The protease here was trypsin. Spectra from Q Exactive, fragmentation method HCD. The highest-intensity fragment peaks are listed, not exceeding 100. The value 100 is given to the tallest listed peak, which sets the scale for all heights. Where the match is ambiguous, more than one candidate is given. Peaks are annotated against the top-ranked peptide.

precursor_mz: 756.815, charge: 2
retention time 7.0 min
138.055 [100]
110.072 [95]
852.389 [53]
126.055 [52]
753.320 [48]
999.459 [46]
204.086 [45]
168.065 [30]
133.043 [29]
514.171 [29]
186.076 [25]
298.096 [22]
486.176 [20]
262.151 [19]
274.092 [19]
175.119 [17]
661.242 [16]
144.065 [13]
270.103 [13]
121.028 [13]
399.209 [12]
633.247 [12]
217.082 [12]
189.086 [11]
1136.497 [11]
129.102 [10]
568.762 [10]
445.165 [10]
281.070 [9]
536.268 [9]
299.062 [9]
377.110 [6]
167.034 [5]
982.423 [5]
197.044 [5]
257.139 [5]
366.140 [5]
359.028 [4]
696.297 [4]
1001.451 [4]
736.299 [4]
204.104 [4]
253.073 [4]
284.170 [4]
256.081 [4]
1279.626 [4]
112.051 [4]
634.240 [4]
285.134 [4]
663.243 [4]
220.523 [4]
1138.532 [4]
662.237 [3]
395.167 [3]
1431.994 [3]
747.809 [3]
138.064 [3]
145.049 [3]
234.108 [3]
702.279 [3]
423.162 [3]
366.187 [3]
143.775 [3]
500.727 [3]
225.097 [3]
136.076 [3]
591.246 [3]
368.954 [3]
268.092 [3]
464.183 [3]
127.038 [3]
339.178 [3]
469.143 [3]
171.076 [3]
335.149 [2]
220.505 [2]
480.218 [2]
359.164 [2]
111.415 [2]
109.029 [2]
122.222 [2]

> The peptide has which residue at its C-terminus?
Arginine, R.

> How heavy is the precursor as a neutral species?
1511.615 Da, obtained as 2 × (m/z − 1.00728).

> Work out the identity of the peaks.
175.119 y1 +R, 262.151 y2 +S, 399.209 y3 +H, 536.268 y4 +H, 696.297 y5 +C[Carbamidomethyl], 753.320 y6 +G, 852.389 y7 +V, 999.459 y8 +F, 568.762 y9 2+ +H, 217.082 b2 +SE, 377.110 b3 +C[Carbamidomethyl], 514.171 b4 +H, 661.242 b5 +F, 736.299 y6-NH3, 982.423 y8-NH3, 189.086 a2, 486.176 a4, 633.247 a5, 747.809 prec-H2O 2+, 225.097 internal-HS, 257.139 internal-HF-CO, 270.103 internal-C[Carbamidomethyl]H-CO, 285.134 internal-HF, 298.096 internal-C[Carbamidomethyl]H, 445.165 internal-C[Carbamidomethyl]HF, 110.072 imm(H), 133.043 imm(C(cam))

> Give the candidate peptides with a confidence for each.
1. SEC[Carbamidomethyl]HFVGC[Carbamidomethyl]HHSR [secure]

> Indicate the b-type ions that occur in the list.
b2, b3, b4 and b5.

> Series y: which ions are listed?
y1, y2, y3, y4, y5, y6, y7, y8 and y9.